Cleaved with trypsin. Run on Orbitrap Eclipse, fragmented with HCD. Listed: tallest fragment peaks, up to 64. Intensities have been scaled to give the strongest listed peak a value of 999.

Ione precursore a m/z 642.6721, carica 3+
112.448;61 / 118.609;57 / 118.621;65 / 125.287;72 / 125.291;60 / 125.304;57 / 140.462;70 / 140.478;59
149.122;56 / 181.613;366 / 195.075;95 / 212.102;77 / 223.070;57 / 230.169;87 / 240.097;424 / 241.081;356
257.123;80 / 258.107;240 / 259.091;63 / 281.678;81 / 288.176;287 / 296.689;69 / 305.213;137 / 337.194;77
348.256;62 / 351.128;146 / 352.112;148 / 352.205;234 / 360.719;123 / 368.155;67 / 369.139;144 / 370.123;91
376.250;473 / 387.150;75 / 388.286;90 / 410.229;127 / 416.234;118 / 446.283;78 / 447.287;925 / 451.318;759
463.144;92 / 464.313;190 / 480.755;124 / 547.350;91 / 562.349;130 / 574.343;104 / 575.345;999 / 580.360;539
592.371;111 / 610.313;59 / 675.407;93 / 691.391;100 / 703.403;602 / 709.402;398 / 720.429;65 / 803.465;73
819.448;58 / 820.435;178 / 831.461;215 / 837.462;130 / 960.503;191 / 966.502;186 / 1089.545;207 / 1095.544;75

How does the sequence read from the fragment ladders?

The neutral mass of the precursor (m/z 642.6721, 3+) is 1924.994 Da.

y series, read from the C-terminus, beginning at water plus a proton (19.018):
y1 451.318: +432.300 = K(+304.21)
y2 580.360: +129.042 = E
y3 709.402: +129.042 = E
y4 837.462: +128.060 = Q
y5 966.502: +129.040 = E
y6 1095.544: +129.042 = E
What remains between the final y ion and the whole peptide (MH+)? 830.46 = an unread stretch

b-ion ladder, read starting at the N-terminus, from a single proton (1.007):
b1 376.250: +375.243 = A with the terminal +304.21
b2 447.287: +71.037 = A
b3 575.345: +128.058 = Q
b4 703.403: +128.058 = Q
b5 831.461: +128.058 = Q
b6 960.503: +129.042 = E
b7 1089.545: +129.042 = E

Peptide match [TMTpro]-AAQQQEEQEEK[TMTpro]; calc. mass 1924.999 Da.

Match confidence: near certain
Labelled peaks: {"240.10": "internal QE-18", "241.08": "internal EE-18", "257.12": "internal QQ", "258.11": "internal QE", "259.09": "internal EE", "281.68": "y2-18^2", "305.21": "intact tag", "348.26": "a1", "369.14": "internal QEE-18", "376.25": "b1", "387.15": "internal QEE", "410.23": "y4-18^2", "447.29": "b2", "451.32": "y1", "547.35": "a3", "562.35": "y2-18", "575.35": "b3", "580.36": "y2", "675.41": "a4", "691.39": "y3-18", "703.40": "b4", "709.40": "y3", "803.47": "a5", "819.45": "y4-18", "820.44": "y4-17", "831.46": "b5", "837.46": "y4", "960.50": "b6", "966.50": "y5", "1089.55": "b7", "1095.54": "y6"}